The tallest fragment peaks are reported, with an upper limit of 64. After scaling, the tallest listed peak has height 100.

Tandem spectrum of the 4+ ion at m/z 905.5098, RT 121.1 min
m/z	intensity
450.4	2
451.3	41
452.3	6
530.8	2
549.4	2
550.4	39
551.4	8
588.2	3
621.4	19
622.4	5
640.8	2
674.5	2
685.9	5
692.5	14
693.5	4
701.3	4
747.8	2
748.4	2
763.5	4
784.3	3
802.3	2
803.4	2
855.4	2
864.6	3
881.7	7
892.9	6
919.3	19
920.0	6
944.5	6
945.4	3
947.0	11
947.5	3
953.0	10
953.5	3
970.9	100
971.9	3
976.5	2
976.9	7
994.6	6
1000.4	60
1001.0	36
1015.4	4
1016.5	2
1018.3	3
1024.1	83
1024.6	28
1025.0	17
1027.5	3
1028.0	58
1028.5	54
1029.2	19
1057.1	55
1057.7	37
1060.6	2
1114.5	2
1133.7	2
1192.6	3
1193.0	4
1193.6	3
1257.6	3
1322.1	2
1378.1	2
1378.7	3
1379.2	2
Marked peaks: y1 = 451.3, y1 M+1 = 452.3, y2 = 550.4, y2 M+1 = 551.4, y3 = 621.4, y3 M+1 = 622.4, y4-H2O = 674.5, y4 = 692.5, y4 M+1 = 693.5, y5 = 763.5, y6 = 864.6, b13++ = 1028.0, b7 = 1060.6, b16++ = 1192.6
Match: [TMTpro]-SLQENIAYGLTQK[TMTpro]PTMEEITAAAVK[TMTpro] - 99%
Modifications: a TMTpro tag on the N-terminus, a TMTpro tag on K13 and a TMTpro tag on K25
Formula: C142[13C]21H271N33[15N]6O49S
Calculated monoisotopic mass: 3618.0160 Da
Bonds covered: 9 of 24
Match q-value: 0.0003
Observed mass: 3618.010 Da

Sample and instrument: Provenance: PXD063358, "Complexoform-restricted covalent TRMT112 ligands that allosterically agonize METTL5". Sample from Homo sapiens. Chemical proteomic (activity-based protein profiling) study of bicyclopyrrolidine acrylamide stereoprobes to find proteins they engage stereoselectively in human cancer cells, leading to a TRMT112 ligand that acts only in the METTL5 complex. These runs are fractions of one TMT multiplex from protein-directed ABPP in Ramos cells pretreated with non-alkyne competitors or DMSO and then with stereomatched alkyne probes. Experimental condition: strain: Ramos; material: cells; extract: streptavidin enrichment of probe-labelled proteins (protein-directed ABPP); method: TMT multiplex, MS3, Orbitrap; multiplexed conditions: DMSO or competitors FWG-1A, FWG-1B, FWG-2A, FWG-2B (50 µM, 3 h) followed by alkyne probes FWG-3A, FWG-3B, FWG-4A, FWG-4B (10 µM, 1 h); fraction: 09. Proteolytic enzyme: trypsin. Ion dissociation was performed by CID. Low-resolution MS/MS; allow 0.5 m/z on fragment masses.